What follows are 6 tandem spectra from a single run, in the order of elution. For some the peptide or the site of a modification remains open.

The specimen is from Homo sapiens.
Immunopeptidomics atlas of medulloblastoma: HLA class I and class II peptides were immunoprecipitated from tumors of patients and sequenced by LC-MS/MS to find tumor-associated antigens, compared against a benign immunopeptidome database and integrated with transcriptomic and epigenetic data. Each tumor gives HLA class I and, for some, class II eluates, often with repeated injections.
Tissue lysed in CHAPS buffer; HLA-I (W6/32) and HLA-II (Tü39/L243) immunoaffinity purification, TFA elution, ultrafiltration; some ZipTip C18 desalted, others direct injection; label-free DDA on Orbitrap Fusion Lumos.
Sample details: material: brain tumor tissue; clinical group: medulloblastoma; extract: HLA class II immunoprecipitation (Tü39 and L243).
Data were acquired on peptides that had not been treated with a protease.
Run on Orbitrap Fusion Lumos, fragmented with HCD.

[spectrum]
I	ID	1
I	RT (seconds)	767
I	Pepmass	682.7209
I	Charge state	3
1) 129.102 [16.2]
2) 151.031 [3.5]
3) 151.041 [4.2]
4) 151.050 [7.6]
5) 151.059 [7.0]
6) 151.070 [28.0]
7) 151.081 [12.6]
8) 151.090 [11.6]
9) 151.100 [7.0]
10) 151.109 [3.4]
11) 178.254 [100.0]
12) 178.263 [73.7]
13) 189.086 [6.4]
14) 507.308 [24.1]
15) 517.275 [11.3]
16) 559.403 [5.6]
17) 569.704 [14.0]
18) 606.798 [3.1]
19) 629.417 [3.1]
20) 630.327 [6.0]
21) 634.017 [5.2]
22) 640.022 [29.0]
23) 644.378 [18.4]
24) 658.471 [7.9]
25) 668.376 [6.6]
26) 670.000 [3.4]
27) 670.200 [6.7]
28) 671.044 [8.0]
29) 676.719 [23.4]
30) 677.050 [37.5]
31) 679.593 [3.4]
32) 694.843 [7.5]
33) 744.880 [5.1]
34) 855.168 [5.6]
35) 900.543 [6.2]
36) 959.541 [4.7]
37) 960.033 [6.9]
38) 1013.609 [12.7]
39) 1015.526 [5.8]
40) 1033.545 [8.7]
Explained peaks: y1-H2O 129.10; y8++ 507.31; b9++ 517.28; y4 559.40; y16+++ 644.38; y5 658.47; prec-H2O+++ 676.72; prec-NH3+++ 677.05; b12++ 694.84; y15++ 900.54; y8 1013.61; b9-H2O 1015.53; b9 1033.55
Match: DMKVRKSSTPEEVKKRK
Confidence: 0.90
Modifications: none; Molecular formula: C86H156N28O27S; Error: -0.3 ppm; Cleavages seen: 5 of 16

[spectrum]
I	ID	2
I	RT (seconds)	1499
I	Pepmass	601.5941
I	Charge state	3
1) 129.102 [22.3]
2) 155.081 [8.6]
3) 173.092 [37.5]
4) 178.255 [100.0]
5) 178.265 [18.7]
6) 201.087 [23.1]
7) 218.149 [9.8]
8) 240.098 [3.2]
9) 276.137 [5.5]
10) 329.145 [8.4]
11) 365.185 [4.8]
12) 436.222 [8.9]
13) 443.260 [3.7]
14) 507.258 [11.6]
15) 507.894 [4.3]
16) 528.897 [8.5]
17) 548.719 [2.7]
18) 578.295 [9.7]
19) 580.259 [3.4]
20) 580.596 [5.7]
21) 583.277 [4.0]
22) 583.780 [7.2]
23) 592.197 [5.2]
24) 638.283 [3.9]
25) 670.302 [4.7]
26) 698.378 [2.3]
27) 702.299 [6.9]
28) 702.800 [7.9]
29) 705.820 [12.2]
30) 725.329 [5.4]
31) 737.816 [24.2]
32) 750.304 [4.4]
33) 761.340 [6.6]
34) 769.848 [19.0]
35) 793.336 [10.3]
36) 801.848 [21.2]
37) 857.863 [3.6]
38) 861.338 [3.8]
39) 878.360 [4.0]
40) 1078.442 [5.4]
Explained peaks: a2 173.09; b2 201.09; y2 218.15; b3 329.15; y5 507.26; y6 578.30; prec-CH4SO+++ 580.26; prec-CH4SO+++ iso1 580.60; y12-CH4SO++ 670.30; y12++ 702.30; y12++ iso1 702.80; y13-CH4SO++ 705.82; y7 725.33; y13++ 737.82; y14-CH4SO++ 769.85; y14-NH3++ 793.34; y14++ 801.85; b9 1078.44
Match: AEQAERYDDM[Oxidation]ASAMKA
Confidence: 0.65
Also possible: AEQAERYDDMASAM[Oxidation]KA (confidence 0.25)

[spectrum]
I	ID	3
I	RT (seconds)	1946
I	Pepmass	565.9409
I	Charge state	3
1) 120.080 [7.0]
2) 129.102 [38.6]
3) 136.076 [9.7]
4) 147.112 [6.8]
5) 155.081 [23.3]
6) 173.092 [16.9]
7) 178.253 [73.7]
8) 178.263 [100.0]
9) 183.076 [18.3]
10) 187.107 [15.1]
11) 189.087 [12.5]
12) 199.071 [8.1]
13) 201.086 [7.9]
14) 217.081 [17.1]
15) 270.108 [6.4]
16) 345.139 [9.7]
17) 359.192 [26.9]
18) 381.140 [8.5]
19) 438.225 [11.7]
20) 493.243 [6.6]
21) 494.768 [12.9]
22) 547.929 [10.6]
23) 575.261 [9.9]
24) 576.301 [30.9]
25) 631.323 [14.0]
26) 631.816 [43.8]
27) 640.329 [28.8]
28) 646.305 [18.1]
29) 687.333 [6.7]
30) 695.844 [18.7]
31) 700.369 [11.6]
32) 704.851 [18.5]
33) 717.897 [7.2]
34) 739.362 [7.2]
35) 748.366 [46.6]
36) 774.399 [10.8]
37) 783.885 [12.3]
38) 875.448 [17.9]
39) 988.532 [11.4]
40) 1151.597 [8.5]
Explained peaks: y1-H2O 129.10; imm(Y) 136.08; y1 147.11; a2 173.09; b2-H2O 183.08; internal-SE-CO 189.09; internal-SE-H2O 199.07; b2 201.09; internal-SE 217.08; b3-H2O 270.11; internal-SEQ 345.14; y3 359.19; y8++ 438.23; y9++ 494.77; y5 575.26; y10++ 576.30; y11-H2O++ 631.32; y11-NH3++ 631.82; y11++ 640.33; y6 646.31; y12-H2O++ 695.84; y12++ 704.85; y13-H2O++ 739.36; y13++ 748.37; y7 774.40; y14++ 783.89; y8 875.45; y9 988.53; y10 1151.60
Match: EASEQYLTKASEPDK
Confidence: 0.99
Modifications: none; Molecular formula: C72H114N18O29; Error: +0.6 ppm; Cleavages seen: 12 of 14

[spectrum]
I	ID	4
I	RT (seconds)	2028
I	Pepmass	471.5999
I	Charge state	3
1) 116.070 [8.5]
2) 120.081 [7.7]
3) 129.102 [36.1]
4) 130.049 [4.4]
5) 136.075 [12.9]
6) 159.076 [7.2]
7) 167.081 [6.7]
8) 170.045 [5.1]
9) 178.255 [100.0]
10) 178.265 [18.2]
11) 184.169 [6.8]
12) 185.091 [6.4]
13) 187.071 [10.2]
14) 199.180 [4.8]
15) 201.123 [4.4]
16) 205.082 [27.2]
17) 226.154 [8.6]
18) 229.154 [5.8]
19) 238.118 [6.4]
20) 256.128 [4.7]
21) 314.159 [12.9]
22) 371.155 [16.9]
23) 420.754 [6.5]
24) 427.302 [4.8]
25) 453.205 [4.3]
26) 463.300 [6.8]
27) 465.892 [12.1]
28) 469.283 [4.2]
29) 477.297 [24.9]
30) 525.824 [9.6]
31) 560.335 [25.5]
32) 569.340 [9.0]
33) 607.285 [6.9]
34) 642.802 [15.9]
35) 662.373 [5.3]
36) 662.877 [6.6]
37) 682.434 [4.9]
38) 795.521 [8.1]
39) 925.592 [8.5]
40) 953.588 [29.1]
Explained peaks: y2-H2O 187.07; y2 205.08; internal-SAP-H2O 238.12; internal-SAP 256.13; internal-PSAD 371.16; b10++ 477.30; b11++ 525.82; b12-H2O++ 560.34; b12++ 569.34; b14++ 662.37; b14++ iso1 662.88; b7 682.43; b8 795.52; a10 925.59; b10 953.59
Match: GGAKRVIISAPSADA
Confidence: 0.99
Modifications: none; Molecular formula: C60H105N19O20; Error: -0.3 ppm; Cleavages seen: 7 of 14

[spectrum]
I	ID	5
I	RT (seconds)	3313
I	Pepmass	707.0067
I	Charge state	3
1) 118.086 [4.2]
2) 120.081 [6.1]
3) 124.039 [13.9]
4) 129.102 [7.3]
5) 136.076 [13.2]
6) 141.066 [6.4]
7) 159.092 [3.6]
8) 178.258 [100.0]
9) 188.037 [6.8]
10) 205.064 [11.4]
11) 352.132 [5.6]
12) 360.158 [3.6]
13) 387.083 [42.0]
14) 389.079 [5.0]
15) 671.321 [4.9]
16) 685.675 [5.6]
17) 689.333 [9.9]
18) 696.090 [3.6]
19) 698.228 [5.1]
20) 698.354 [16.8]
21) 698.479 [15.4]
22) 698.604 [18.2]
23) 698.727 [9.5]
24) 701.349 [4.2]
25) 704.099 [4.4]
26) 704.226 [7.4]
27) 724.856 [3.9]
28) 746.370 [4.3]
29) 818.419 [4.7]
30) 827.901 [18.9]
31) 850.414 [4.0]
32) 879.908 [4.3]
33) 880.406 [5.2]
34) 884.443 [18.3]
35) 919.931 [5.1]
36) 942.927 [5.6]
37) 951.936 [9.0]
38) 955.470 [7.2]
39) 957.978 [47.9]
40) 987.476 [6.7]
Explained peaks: y1 118.09; imm(F) 120.08; imm(Y) 136.08; b2-CH4SO 141.07; b2 205.06; b3 352.13; prec-CH4SO+++ 685.68; y12++ 746.37; y13++ 827.90; y14++ 884.44; b15-H2O++ 942.93; b15++ 951.94; y8-NH3 955.47; y15++ 957.98
Match: GM[Oxidation]FLYEYARRHPDYSVV
Confidence: 0.90
Modifications: oxidation on M2; Molecular formula: C97H139N25O27S; Error: -0.5 ppm; Cleavages seen: 6 of 16

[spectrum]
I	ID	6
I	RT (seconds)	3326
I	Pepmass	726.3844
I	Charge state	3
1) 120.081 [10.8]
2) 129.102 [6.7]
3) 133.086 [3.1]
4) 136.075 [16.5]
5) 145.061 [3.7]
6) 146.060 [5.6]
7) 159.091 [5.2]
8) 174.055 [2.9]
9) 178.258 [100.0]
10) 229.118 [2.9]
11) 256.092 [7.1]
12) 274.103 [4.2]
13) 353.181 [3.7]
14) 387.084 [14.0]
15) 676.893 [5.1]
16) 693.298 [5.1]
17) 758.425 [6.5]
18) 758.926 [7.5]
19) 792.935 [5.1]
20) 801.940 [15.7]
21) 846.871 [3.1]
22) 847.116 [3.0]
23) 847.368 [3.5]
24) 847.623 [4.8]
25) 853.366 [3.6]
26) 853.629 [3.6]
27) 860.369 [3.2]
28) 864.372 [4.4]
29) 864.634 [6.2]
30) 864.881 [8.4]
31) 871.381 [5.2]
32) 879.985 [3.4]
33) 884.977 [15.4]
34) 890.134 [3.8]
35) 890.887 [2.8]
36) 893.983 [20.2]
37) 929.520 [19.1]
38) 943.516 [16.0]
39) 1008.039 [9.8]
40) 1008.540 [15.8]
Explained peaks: imm(Y) 136.08; y2-H2O 145.06; y3-H2O 274.10; b12++ 676.89; b13++ 758.43; b13++ iso1 758.93; b14-H2O++ 792.94; b14++ 801.94; b16-H2O++ 884.98; b16++ 893.98; b17++ 943.52; b18++ 1008.04; b18++ iso1 1008.54
Match: RPQAPITGYRIVYSPSVEGS
Confidence: 0.90
Modifications: none; Molecular formula: C97H153N27O30; Error: +1.7 ppm; Cleavages seen: 6 of 19